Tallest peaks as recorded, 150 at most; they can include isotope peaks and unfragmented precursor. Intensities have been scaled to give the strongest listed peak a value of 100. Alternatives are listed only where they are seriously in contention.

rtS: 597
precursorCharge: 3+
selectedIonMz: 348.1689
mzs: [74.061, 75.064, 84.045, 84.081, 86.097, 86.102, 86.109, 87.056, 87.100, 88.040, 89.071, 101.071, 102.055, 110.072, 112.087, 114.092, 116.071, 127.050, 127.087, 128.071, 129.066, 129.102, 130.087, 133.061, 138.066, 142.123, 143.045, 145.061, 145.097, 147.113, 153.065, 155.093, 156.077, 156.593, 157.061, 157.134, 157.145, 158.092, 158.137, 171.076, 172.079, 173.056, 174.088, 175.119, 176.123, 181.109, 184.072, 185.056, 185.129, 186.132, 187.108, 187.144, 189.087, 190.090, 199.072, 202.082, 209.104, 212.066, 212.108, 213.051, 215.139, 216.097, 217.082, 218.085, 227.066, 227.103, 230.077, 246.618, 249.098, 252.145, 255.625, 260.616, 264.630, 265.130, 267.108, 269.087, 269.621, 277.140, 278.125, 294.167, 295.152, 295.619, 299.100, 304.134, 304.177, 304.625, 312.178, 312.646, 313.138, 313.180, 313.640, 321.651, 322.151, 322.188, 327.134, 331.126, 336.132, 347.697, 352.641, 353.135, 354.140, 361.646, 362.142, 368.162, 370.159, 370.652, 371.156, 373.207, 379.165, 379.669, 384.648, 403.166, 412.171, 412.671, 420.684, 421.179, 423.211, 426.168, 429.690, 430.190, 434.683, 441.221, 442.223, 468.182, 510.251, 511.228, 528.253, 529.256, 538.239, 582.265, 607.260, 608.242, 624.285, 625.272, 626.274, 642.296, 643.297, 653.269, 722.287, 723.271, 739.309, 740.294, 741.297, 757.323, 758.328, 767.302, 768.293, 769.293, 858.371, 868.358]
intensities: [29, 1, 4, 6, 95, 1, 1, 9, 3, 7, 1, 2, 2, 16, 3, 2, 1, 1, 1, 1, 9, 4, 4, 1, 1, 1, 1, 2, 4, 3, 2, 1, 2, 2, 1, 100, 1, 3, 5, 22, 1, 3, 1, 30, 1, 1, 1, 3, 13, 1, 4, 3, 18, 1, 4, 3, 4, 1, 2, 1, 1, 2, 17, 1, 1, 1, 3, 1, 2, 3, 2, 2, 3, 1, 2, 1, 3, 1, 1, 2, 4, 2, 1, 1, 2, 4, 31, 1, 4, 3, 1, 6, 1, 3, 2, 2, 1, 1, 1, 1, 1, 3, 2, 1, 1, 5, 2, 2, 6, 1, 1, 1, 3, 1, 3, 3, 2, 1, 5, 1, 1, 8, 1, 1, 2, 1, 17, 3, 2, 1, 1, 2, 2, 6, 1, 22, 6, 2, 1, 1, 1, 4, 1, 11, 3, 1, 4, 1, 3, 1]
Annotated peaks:
* 175.12 = y1 +R
* 312.18 = y2 +H
* 156.59 = y2++
* 441.22 = y3 +E
* 528.25 = y4 +S
* 264.63 = y4++
* 642.30 = y5 +N
* 321.65 = y5++
* 757.32 = y6 +D
* 379.17 = y6++
* 858.37 = y7 +T
* 429.69 = y7++
* 185.13 = b2 +AI
* 158.09 = y1-NH3
* 294.17 = y2-H2O
* 295.15 = y2-NH3
* 423.21 = y3-H2O
* 212.11 = y3-H2O++
* 511.23 = y4-NH3
* 255.63 = y4-H2O++
* 624.29 = y5-H2O
* 625.27 = y5-NH3
* 312.65 = y5-H2O++
* 313.14 = y5-NH3++
* 739.31 = y6-H2O
* 740.29 = y6-NH3
* 370.16 = y6-H2O++
* 370.65 = y6-NH3++
* 420.68 = y7-H2O++
* 421.18 = y7-NH3++
* 157.13 = a2
* 174.09 = NS-CO internal
* 184.07 = NS-H2O internal
* 187.14 = IT-CO internal
* 189.09 = TD-CO internal
* 199.07 = TD-H2O internal
* 202.08 = NS internal
* 215.14 = IT internal
* 217.08 = TD internal
* 230.08 = DN internal
* 249.10 = EH-H2O internal
* 267.11 = EH internal
* 331.13 = TDN internal
* 336.13 = SEH-H2O internal
* 354.14 = SEH internal
* 468.18 = NSEH internal
* 74.06 = Imm-T
* 84.05 = Imm-E-H2O
* 86.10 = Imm-L/I
* 87.06 = Imm-N
* 88.04 = Imm-D
* 102.06 = Imm-E
* 110.07 = Imm-H
* 112.09 = Imm-R-NH3
* 75.06 = Imm-T M+1
* 158.14 = a2 M+1
* 176.12 = y1 M+1
* 186.13 = b2 M+1
* 190.09 = TD-CO internal M+1
* 218.09 = TD internal M+1
* 265.13 = y4++ M+1
* 313.18 = y2 M+1
* 313.64 = y5-NH3++ M+1
* 322.15 = y5++ M+1
* 371.16 = y6-NH3++ M+1
* 379.67 = y6++ M+1
* 430.19 = y7++ M+1
* 442.22 = y3 M+1
* 529.26 = y4 M+1
* 626.27 = y5-NH3 M+1
* 643.30 = y5 M+1
* 741.30 = y6-NH3 M+1
* 758.33 = y6 M+1
Candidate: AITDNSEHR, probability 0.99
Modified residues: none; Bonds covered: 7 of 8; Species: Caenorhabditis elegans; Order not shown by the fragments: A1-I2

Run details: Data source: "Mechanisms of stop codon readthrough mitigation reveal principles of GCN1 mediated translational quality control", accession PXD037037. Organisms in this study: Caenorhabditis elegans and Homo sapiens. Enzymatic digestion was performed using trypsin. Recorded with HCD fragmentation (instrument: Q Exactive HF).